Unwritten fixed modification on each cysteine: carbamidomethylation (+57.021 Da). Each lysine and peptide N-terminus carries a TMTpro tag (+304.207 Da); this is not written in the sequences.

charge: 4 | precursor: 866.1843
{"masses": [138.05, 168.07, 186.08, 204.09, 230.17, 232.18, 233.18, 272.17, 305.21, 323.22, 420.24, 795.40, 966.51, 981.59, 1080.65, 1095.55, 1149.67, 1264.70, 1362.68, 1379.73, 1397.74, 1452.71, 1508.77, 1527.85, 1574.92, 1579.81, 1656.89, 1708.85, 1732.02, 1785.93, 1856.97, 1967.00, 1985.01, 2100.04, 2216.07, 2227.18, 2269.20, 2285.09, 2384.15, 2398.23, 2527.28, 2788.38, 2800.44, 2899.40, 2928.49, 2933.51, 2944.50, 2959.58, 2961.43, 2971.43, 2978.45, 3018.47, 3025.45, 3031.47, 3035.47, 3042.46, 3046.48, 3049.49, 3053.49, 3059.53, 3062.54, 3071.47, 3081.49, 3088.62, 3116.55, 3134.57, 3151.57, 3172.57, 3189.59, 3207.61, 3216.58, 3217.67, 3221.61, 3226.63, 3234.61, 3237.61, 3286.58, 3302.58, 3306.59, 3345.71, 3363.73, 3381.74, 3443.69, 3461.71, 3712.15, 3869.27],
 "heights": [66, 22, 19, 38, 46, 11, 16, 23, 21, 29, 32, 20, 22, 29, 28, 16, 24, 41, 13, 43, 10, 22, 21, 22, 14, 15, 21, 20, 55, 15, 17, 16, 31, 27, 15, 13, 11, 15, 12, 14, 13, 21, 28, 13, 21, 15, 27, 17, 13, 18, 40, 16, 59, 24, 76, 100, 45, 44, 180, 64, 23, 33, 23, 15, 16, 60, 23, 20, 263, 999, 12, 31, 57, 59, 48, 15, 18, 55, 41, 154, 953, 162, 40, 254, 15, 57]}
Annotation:
precursor 3461.71
y30 3042.46
y30-NH3 3025.45
b27-H2O 2978.45
b1 420.24
y2 272.17
whole tag 305.21
b29-H2O 3172.57
b24-NH3++ 1362.68
Putative peptide: DRDFEDPYSGGSSVSAALSTPTVPGPTPPPR
P(correct): 50%
Other possibilities: EGLRDQGPDRCGQALLQIGM[Oxidation]NMMALPGGR - 5%; none of these - 45%
The evidence is split between these peptides.

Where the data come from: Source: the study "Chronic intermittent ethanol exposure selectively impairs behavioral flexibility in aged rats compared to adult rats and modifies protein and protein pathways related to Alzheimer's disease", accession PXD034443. The specimen is from Rattus norvegicus. The sample: material: hippocampus; time: young adult (8 weeks old at start); tmt mix: ethanol gavage and water gavage rats; fraction: 7. Protease for the digest: trypsin. These spectra were measured on Q Exactive HF.